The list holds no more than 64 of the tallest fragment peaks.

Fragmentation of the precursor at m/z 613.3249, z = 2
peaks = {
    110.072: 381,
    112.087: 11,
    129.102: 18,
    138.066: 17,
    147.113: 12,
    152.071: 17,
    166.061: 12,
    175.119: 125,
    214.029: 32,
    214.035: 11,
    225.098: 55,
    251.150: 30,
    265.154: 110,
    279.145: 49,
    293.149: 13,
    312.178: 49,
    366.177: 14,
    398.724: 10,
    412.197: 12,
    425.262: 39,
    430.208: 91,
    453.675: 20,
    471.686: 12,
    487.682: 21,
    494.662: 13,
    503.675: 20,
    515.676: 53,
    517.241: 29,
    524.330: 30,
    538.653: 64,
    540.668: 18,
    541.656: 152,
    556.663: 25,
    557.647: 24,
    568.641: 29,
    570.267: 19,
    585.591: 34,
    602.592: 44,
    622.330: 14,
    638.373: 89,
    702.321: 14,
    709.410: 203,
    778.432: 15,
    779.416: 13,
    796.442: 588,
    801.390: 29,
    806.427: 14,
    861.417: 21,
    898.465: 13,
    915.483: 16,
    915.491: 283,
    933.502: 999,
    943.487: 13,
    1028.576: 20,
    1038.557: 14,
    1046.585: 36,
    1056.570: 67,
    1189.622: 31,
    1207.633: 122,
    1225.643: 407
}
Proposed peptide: none found
Neutral mass: 1224.635 Da

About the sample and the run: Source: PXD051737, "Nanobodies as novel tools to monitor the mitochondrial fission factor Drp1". The sample was prepared from Homo sapiens. Conditions of this sample: strain: HEK293; material: cell lysate pull-down (bound fraction); extract: nanotrap immunoprecipitation. The digesting enzyme was trypsin. The instrument was Q Exactive HF. Peaks come from MaxQuant's processed lists, in which most multiply charged fragments are given as 1+.